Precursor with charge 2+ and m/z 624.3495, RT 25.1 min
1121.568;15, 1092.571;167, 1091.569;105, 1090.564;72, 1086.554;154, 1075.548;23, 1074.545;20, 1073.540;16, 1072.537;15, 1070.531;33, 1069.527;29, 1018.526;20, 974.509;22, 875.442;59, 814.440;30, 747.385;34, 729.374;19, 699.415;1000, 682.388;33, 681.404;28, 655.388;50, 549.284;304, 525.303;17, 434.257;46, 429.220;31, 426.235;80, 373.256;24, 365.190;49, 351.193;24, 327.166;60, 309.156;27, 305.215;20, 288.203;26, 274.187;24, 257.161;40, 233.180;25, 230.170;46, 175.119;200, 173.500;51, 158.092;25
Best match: (+304.21)-EDPTQVVR, probability 99%
Modified residues: a TMTpro tag on the N-terminus
Monoisotopic mass: 1246.6842 Da
Precursor mass error: +0.2 ppm
Cleavages seen: 6 of 7
Neutral mass: 1246.684 Da
Order not shown by the fragments: P3-T4
Fragment annotation:
mz,ion
158.092,y1-NH3
175.119,y1
257.161,y2-NH3
274.187,y2
305.215,whole tag
309.156,int PTQ-H2O
327.166,int PTQ
373.256,y3
426.235,int PTQV
434.257,b1
525.303,int PTQVV
549.284,b2
681.404,y6-H2O
682.388,y6-NH3
699.415,y6
729.374,b4-H2O
747.385,b4
814.440,y7
875.442,b5
974.509,b6

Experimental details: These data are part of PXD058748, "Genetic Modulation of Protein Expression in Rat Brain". The biological source of the sample is Rattus norvegicus. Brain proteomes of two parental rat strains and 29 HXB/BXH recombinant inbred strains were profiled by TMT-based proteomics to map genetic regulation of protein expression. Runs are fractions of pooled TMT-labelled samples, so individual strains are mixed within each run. Sample details: material: whole brain. Digestion protease: trypsin. Which instrument and fragmentation? Orbitrap Fusion and HCD.